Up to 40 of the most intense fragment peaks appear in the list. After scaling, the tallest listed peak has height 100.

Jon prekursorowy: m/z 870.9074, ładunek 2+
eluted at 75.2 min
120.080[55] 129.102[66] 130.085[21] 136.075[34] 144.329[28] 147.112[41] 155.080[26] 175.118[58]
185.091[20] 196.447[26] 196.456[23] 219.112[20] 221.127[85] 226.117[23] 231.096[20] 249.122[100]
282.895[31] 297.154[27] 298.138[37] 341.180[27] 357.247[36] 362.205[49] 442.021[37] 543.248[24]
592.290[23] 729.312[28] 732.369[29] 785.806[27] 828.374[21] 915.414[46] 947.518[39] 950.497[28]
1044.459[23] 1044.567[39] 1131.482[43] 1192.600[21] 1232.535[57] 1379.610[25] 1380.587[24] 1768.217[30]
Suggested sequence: TFLFTSESVGEGHSDK [very strong, 99%]
Mods: none; Mass error: +0.0 ppm; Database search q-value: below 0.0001; Observed mass: 1739.800 Da
Peak annotations:
120.080: imm. F
129.102: y1-H2O
130.085: y1-NH3
147.112: y1
221.127: a2
249.122: b2
362.205: b3
543.248: y5
729.312: y7
828.374: y8
915.414: y9
1044.459: y10
1131.482: y11
1232.535: y12
1379.610: y13

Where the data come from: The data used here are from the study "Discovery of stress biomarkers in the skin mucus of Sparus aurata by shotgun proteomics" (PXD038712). Sampled organism(s): Sparus aurata. Conditions of this sample: material: skin mucus; treatment: repeated net-handling. Proteolysis: trypsin. Instrument of acquisition: Q Exactive.